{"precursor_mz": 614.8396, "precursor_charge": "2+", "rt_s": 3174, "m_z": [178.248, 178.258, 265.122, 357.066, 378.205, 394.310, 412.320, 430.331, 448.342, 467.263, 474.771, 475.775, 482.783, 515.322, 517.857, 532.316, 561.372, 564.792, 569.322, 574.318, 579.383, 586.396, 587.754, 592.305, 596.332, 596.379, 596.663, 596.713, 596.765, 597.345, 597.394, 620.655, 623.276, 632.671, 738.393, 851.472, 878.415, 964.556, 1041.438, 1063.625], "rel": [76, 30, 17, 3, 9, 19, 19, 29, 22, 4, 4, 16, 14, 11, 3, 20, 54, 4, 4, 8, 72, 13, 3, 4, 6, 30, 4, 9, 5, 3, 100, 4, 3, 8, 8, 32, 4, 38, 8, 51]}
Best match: LPRDAANILVM[+15.9949] (strong)
Molecular formula: C53H93N15O16S
Calculated monoisotopic mass: 1227.6645 Da
Precursor error: +0.1 ppm
Share of listed intensity explained: 24%
Bond coverage: 4 of 10
Protein match: Required for meiotic nuclear division protein 1 homolog (RMND1, Q9NWS8)
Residues: 202-212
Species: Homo sapiens
Neutral mass: 1227.665 Da
Annotation: 1063.625: b_10; 964.556: b_9; 851.472: b_8; 532.316: b_10 2+; 265.122: y_2; 482.783: b_9 2+; 378.205: y_3; 738.393: b_7

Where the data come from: Sample organism: Homo sapiens. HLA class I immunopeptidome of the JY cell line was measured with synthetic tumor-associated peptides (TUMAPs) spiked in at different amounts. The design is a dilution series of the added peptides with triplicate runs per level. Conditions of this sample: strain: JY cell line. Digestion: none; peptides measured without protease treatment. The method of fragmentation was CID.